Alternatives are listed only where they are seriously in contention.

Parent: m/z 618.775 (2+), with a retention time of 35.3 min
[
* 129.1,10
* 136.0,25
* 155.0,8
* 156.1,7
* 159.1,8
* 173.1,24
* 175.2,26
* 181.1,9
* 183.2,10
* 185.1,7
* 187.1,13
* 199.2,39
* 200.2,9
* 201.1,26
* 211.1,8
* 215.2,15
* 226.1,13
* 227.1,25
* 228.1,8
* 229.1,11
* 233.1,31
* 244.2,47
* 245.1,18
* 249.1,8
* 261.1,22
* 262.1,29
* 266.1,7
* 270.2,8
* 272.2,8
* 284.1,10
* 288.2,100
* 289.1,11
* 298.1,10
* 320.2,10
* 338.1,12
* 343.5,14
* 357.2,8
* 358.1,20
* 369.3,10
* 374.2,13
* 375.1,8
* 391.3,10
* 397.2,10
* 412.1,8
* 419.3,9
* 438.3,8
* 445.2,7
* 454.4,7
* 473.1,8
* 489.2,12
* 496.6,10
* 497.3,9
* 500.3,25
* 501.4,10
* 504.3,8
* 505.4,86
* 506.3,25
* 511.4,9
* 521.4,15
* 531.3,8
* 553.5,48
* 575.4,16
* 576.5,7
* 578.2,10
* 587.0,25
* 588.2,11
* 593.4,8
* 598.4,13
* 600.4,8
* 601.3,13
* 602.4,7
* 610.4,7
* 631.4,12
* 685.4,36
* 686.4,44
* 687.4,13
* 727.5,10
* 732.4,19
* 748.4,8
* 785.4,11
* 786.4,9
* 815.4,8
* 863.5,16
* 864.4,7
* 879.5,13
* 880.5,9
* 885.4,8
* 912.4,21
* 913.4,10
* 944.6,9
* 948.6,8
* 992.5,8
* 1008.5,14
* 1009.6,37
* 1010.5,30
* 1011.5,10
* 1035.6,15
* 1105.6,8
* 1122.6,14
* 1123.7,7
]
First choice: MPEM(+15.99)TMPDIR (80%) / M(+15.99)PEMTMPDIR (10%) / MPEMTM(+15.99)PDIR (5%)
Localization is not certain.
Organism: Mus musculus; Precursor neutral mass: 1235.535 Da
Interpreted peaks, assuming the first: 175.2 is y(1), 201.1 is a(2), 211.1 is b(2)-H2O, 229.1 is b(2), 270.2 is y(2)-H2O, 288.2 is y(2), 358.1 is b(3), 500.3 is y(4), 501.4 is y(4) M+1, 553.5 is y(9)^2, 588.2 is b(5)-H2O, 631.4 is y(5), 732.4 is y(6), 879.5 is y(7), 880.5 is y(7) M+1, 1008.5 is y(8), 1105.6 is y(9)

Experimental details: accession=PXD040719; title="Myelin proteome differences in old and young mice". Sample origin: Mus musculus. Recorded for this sample: strain: C57BL/6J; material: sciatic nerve myelin fraction (pooled nerves); extract: myelin isolated by sucrose gradient ultracentrifugation. Cleavage enzyme: trypsin. MS/MS on Orbitrap Fusion Lumos, fragmentation by HCD. Fragment m/z values are accurate only to about 0.5.